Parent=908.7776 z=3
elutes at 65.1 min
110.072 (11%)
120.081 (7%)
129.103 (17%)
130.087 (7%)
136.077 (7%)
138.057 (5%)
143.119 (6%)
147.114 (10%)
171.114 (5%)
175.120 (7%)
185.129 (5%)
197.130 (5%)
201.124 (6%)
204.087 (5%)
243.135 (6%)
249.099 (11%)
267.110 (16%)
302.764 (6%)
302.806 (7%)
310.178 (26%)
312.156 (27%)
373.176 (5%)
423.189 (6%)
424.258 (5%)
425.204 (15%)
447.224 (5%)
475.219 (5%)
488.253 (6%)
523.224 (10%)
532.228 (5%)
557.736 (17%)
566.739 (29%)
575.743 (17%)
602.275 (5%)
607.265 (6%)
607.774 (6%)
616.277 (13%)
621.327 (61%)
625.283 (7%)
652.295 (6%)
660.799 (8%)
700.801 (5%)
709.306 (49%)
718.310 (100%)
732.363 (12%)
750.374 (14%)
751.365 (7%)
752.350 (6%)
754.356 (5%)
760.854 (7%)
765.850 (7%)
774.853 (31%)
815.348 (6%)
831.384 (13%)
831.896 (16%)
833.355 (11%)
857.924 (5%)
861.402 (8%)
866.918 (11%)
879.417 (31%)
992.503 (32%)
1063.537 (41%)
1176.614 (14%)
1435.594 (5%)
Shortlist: {"EHSNEHVTESVADLLALEEPVDYK": "firm"}
Elemental formula: C118H182N30O44
Monoisotopic mass: 2723.2926 Da
Explained intensity: 83%
Cleavages seen: 16 of 23
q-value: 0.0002
Stretches of unproven order: E1-H2, S3-V7, T8-E9, P20-V21
Explained peaks:
110.072 (11%) = Imm-H
120.081 (7%) = unassigned
129.103 (17%) = y1-H2O
130.087 (7%) = y1-NH3
136.077 (7%) = Imm-Y
138.057 (5%) = unassigned
143.119 (6%) = VA-CO internal
147.114 (10%) = y1
171.114 (5%) = VA internal
175.120 (7%) = unassigned
185.129 (5%) = LA internal
197.130 (5%) = PV internal
201.124 (6%) = VT internal
204.087 (5%) = unassigned
243.135 (6%) = LE internal
249.099 (11%) = b2-H2O
267.110 (16%) = b2
302.764 (6%) = unassigned
302.806 (7%) = unassigned
310.178 (26%) = y2
312.156 (27%) = PVD internal
373.176 (5%) = SVAD internal
423.189 (6%) = unassigned
424.258 (5%) = unassigned
425.204 (15%) = y3
447.224 (5%) = unassigned
475.219 (5%) = PVDY internal
488.253 (6%) = unassigned
523.224 (10%) = b9-H2O 2+
532.228 (5%) = b9 2+
557.736 (17%) = unassigned
566.739 (29%) = b10-H2O 2+
575.743 (17%) = b10 2+
602.275 (5%) = unassigned
607.265 (6%) = unassigned
607.774 (6%) = unassigned
616.277 (13%) = b11-H2O 2+
621.327 (61%) = y5
625.283 (7%) = b11 2+
652.295 (6%) = unassigned
660.799 (8%) = b12 2+
700.801 (5%) = unassigned
709.306 (49%) = b13-H2O 2+
718.310 (100%) = b13 2+
732.363 (12%) = y6-H2O
750.374 (14%) = y6
751.365 (7%) = unassigned
752.350 (6%) = unassigned
754.356 (5%) = unassigned
760.854 (7%) = unassigned
765.850 (7%) = b14-H2O 2+
774.853 (31%) = b14 2+
815.348 (6%) = b7-H2O
831.384 (13%) = b15 2+
831.896 (16%) = unassigned
833.355 (11%) = b7
857.924 (5%) = unassigned
861.402 (8%) = y7-H2O
866.918 (11%) = b16 2+
879.417 (31%) = y7
992.503 (32%) = y8
1063.537 (41%) = y9
1176.614 (14%) = y10
1435.594 (5%) = b13

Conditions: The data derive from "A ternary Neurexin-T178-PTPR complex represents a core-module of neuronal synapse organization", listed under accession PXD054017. Species in the dataset: Mus musculus and Rattus norvegicus. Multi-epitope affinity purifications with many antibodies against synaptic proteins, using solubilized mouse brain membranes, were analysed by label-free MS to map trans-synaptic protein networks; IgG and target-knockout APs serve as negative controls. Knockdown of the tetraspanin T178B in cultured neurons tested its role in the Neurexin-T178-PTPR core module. The sample was digested using trypsin. Fragmentation type: HCD.